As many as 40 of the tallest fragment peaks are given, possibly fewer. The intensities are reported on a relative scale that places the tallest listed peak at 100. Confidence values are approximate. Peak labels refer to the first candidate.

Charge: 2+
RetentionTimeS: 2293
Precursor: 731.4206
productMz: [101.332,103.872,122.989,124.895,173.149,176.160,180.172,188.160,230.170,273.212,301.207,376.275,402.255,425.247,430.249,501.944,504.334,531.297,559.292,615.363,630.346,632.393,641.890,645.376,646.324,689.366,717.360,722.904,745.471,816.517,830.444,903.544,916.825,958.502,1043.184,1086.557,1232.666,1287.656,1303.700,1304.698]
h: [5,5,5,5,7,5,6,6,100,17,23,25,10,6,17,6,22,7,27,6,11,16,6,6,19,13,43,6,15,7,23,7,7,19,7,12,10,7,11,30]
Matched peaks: tag ion 230.170, a1 273.212, b1 301.207, y1 376.275, a2 402.255, b2 430.249, y2 504.334, a3 531.297, b3 559.292, y3-NH3 615.363, y3 632.393, b4 646.324, a5 689.366, b5 717.360, prec-NH3^2 722.904, y4 745.471, y5 816.517, b6 830.444, y6 903.544, b7 958.502, b8 1086.557
Top hit: [TMT6plex]-AEESALQQK[TMT6plex] - firm, 99%
PTMs: a TMT 6/10/11-plex tag on the N-terminus and a TMT 6/10/11-plex tag on K9; Chemical formula: C57[13C]8H110N14[15N]2O21; Theoretical neutral mass: 1460.8241 Da; Explained intensity: 75%; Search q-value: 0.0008; Protein match: Desmoplakin (DSP, G1T4V7); Location: 1209-1217

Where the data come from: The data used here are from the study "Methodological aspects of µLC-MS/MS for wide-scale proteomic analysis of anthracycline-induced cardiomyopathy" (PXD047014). Source organism: Oryctolagus cuniculus. Sample details: strain: New Zealand White; material: left ventricular myocardium; tmt channels: daunorubicin-treated and saline control, 3 animals each. The protease here was trypsin. Measured on Q Exactive (HCD).